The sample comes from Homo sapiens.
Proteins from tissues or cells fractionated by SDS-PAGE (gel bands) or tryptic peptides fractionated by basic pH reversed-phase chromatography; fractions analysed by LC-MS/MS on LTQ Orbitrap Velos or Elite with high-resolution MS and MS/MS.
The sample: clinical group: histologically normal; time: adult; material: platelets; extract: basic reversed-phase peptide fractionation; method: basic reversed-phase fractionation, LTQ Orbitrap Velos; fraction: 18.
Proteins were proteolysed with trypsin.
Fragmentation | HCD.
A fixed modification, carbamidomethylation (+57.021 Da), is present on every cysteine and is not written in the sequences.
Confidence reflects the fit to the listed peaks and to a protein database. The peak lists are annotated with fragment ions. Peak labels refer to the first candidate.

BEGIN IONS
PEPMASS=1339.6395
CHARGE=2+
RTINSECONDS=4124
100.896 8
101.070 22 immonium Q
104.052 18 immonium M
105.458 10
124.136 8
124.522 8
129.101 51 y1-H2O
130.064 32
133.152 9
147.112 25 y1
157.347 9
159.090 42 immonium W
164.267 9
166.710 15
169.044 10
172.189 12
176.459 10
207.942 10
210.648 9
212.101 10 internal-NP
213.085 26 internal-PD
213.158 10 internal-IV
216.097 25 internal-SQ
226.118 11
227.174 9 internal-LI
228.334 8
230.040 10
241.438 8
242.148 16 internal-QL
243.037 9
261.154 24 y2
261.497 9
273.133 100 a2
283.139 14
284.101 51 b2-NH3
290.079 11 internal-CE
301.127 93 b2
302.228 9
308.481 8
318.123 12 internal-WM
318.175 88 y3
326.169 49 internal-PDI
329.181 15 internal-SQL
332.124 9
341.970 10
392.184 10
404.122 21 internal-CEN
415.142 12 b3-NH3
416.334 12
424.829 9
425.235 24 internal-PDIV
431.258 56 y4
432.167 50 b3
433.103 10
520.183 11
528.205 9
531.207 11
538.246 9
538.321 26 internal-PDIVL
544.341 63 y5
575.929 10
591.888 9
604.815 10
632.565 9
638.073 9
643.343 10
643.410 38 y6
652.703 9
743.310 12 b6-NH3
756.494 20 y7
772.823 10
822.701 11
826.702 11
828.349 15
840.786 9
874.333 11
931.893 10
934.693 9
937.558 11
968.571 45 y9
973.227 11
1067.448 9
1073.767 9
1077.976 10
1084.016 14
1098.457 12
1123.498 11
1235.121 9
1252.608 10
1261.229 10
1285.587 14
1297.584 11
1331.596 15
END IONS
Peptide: NWMSQLQANAYCENPDIVLIGNK, 0.90
Mods: only the fixed ones | Elemental formula: C116H180N32O37S2 | Monoisotopic mass: 2677.2629 Da | Protein: Ras-related protein Rab-27B (RAB27B, O00194) | Protein positions: 112-134 | Taxon: Homo sapiens | Observed mass: 2677.264 Da